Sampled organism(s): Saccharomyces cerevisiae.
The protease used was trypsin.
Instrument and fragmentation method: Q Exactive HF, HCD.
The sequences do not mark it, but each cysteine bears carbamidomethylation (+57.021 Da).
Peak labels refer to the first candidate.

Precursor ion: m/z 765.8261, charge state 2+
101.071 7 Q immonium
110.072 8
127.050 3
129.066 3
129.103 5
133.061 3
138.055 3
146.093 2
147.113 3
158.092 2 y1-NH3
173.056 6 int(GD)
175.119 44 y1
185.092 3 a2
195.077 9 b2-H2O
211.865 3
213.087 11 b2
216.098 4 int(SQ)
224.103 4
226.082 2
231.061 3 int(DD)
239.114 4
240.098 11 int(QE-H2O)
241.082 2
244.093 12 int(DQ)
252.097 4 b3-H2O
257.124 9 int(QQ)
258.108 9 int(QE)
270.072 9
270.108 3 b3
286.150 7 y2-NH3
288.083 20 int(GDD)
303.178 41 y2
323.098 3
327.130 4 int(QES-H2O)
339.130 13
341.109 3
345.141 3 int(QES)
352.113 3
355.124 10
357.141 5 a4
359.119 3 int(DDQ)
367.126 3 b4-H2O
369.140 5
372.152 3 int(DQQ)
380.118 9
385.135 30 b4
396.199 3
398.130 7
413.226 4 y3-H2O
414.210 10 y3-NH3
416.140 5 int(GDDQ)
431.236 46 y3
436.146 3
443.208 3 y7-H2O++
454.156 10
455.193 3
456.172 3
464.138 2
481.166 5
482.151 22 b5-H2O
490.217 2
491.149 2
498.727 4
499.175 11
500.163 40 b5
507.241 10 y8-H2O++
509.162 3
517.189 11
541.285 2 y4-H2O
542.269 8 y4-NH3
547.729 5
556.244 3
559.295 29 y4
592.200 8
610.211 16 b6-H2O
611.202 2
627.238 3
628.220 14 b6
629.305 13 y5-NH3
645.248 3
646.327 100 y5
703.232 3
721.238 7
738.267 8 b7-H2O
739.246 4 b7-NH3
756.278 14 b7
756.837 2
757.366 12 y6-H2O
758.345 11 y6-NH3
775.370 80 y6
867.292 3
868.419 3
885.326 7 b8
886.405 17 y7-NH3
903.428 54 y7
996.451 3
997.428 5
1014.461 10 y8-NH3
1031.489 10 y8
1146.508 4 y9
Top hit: [Gln->pyro-Glu]-QTGDDQQESQQQR
Match probability: 0.99
Modified residues: cyclisation to pyroglutamate on the N-terminus
Formula: C58H91N21O28
Calculated mass: 1529.6342 Da
Precursor mass error: +2.2 ppm
Intensity explained: 79%
Source protein: Eukaryotic initiation factor 4F subunit p150 (TIF4631, P39935)
Location: 22-34
Observed mass: 1529.638 Da